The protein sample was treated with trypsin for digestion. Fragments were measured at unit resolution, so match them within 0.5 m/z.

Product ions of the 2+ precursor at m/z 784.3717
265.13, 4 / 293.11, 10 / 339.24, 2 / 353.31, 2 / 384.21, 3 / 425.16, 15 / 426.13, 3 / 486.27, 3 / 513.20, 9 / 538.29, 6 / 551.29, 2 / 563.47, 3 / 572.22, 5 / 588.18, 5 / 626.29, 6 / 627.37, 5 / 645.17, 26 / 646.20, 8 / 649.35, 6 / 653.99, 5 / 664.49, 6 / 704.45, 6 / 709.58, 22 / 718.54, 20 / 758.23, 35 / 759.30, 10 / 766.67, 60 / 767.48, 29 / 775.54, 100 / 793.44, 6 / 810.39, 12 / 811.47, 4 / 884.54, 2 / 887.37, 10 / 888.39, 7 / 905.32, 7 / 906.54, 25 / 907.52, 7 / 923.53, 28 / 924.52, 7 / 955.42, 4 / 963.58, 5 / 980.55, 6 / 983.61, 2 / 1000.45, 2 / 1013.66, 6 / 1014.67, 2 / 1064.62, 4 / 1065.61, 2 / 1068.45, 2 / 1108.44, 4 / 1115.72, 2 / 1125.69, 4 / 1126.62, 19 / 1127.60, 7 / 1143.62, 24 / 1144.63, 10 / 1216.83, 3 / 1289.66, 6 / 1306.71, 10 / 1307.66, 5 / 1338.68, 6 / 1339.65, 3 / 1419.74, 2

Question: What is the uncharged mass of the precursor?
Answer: (m/z − 1.00728) × 2 = 1566.729 Da.

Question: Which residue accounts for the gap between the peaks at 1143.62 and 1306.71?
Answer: A gap of 163.09 fits tyrosine (Y), residue mass 163.06.

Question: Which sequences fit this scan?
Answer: QTSK(+8.01)DLELGYYEN
Posterior probability: 0.99

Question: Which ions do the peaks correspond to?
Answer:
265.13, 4 unknown / 293.11, 10 unknown / 339.24, 2 unknown / 353.31, 2 unknown / 384.21, 3 unknown / 425.16, 15 y3 / 426.13, 3 y3 13C / 486.27, 3 unknown / 513.20, 9 unknown / 538.29, 6 unknown / 551.29, 2 b5-NH3 / 563.47, 3 unknown / 572.22, 5 unknown / 588.18, 5 y4 / 626.29, 6 y10^2 / 627.37, 5 unknown / 645.17, 26 y5 / 646.20, 8 y5 13C / 649.35, 6 unknown / 653.99, 5 unknown / 664.49, 6 unknown / 704.45, 6 unknown / 709.58, 22 unknown / 718.54, 20 b12^2 / 758.23, 35 y6 / 759.30, 10 y6 13C / 766.67, 60 unknown / 767.48, 29 unknown / 775.54, 100 precursor-H2O^2 / 793.44, 6 b7-NH3 / 810.39, 12 b7 / 811.47, 4 b7 13C / 884.54, 2 unknown / 887.37, 10 y7 / 888.39, 7 y7 13C / 905.32, 7 unknown / 906.54, 25 b8-NH3 / 907.52, 7 b8-NH3 13C / 923.53, 28 b8 / 924.52, 7 b8 13C / 955.42, 4 unknown / 963.58, 5 b9-NH3 / 980.55, 6 b9 / 983.61, 2 unknown / 1000.45, 2 y8 / 1013.66, 6 unknown / 1014.67, 2 unknown / 1064.62, 4 unknown / 1065.61, 2 unknown / 1068.45, 2 unknown / 1108.44, 4 unknown / 1115.72, 2 unknown / 1125.69, 4 b10-H2O / 1126.62, 19 b10-NH3 / 1127.60, 7 b10-NH3 13C / 1143.62, 24 b10 / 1144.63, 10 b10 13C / 1216.83, 3 unknown / 1289.66, 6 b11-NH3 / 1306.71, 10 b11 / 1307.66, 5 b11 13C / 1338.68, 6 y11 / 1339.65, 3 y11 13C / 1419.74, 2 unknown